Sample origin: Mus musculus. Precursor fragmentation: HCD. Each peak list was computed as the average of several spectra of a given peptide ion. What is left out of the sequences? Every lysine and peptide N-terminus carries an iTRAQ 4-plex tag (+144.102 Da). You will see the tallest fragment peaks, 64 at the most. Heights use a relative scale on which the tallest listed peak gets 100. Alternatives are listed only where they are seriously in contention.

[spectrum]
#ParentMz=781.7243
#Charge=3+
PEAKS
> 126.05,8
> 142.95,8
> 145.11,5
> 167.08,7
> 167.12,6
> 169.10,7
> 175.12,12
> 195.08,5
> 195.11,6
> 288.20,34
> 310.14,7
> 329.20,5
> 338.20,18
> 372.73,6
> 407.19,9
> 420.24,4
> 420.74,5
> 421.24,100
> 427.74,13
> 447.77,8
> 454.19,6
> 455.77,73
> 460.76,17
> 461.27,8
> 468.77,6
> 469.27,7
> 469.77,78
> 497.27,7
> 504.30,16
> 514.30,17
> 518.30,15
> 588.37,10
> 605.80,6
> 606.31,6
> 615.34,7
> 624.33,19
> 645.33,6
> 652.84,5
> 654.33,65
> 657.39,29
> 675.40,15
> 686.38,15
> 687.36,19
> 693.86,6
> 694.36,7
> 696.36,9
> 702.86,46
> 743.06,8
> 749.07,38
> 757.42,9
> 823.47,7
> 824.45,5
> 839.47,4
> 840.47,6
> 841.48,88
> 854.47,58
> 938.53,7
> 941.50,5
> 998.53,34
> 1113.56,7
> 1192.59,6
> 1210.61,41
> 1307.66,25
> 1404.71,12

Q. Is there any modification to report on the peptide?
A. Yes, modified as follows: phosphorylation on S6.

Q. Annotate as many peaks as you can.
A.
| m/z | ion |
|---|---|
| 175.12 | y1 |
| 288.20 | y2 |
| 514.30 | y4 |
| 615.34 | y5 |
| 686.38 | y6 |
| 757.42 | y7 |
| 854.47 | y8 |
| 427.74 | y8++ |
| 941.50 | y9 |
| 998.53 | y10 |
| 1113.56 | y11 |
| 1210.61 | y12 |
| 605.80 | y12++ |
| 1307.66 | y13 |
| 654.33 | y13++ |
| 1404.71 | y14 |
| 702.86 | y14++ |
| 588.37 | b3 |
| 675.40 | b4 |
| 338.20 | b4++ |
| 497.27 | y4-NH3 |
| 1192.59 | y12-H2O |
| 645.33 | y13-H2O++ |
| 693.86 | y14-H2O++ |
| 657.39 | b4-H2O |
| 329.20 | b4-H2O++ |
| 841.48 | b6-H3PO4 |
| 421.24 | b6-H3PO4++ |
| 938.53 | b7-H3PO4 |
| 469.77 | b7-H3PO4++ |
| 518.30 | b8-H3PO4++ |
| 624.33 | b10-H3PO4++ |
| 652.84 | b11-H3PO4++ |
| 696.36 | b12-H3PO4++ |
| 749.07 | parent-H3PO4+++ |
| 167.12 | internal PP-CO |
| 169.10 | internal PA |
| 195.11 | internal PP |
| 310.14 | internal PPD |
| 407.19 | internal PPPD |
| 454.19 | internal PPDGS |
| 145.11 | tag ion |
| 606.31 | y12++ isotope |
| 694.36 | y14-H2O++ isotope |

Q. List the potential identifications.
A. GNKSPS[+79.9663]PPPDGSPAATPEIR (probable, 95%)